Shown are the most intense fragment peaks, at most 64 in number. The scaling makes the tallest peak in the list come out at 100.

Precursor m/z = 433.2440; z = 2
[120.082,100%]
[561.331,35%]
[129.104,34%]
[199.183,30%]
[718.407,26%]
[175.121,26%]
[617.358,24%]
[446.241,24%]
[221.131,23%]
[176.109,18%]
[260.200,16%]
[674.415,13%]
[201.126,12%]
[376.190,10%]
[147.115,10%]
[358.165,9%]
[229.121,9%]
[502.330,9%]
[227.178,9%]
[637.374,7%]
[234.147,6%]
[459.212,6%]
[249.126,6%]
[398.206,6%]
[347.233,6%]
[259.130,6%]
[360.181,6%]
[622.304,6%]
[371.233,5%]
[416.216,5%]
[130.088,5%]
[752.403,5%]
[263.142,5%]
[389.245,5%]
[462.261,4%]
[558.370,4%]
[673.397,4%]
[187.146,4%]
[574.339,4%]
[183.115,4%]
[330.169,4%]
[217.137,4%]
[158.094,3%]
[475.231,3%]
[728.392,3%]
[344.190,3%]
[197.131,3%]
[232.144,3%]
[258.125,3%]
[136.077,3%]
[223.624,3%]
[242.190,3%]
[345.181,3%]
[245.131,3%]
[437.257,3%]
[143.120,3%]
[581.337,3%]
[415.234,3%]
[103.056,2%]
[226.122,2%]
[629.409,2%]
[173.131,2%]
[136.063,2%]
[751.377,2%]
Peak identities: 147.115: y1 +K | 260.200: y2 +L | 389.245: y3 +E | 502.330: y4 +I | 617.358: y5 +D | 718.407: y6 +T | 249.126: b2 +FT | 129.104: y1-H2O | 130.088: y1-NH3 | 242.190: y2-H2O | 371.233: y3-H2O | 221.131: a2 | 330.169: int TDI | 358.165: int DIE | 459.212: int TDIE | 120.082: Imm-F
Ranked matches: {"FTDIELK": "high, 99%"}
PTMs: none | Intensity explained: 46% | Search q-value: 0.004

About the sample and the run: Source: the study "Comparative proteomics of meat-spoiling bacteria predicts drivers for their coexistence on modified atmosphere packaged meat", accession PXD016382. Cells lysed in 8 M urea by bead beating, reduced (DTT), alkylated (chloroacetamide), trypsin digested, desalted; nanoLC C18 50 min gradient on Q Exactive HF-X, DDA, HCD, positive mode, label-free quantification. Conditions of this sample: material: bacterial cells; medium: meat simulation medium; time: exponential growth phase. Enzyme used for proteolysis: trypsin. For these measurements the instrument was Q Exactive HF-X and fragmentation was done by HCD.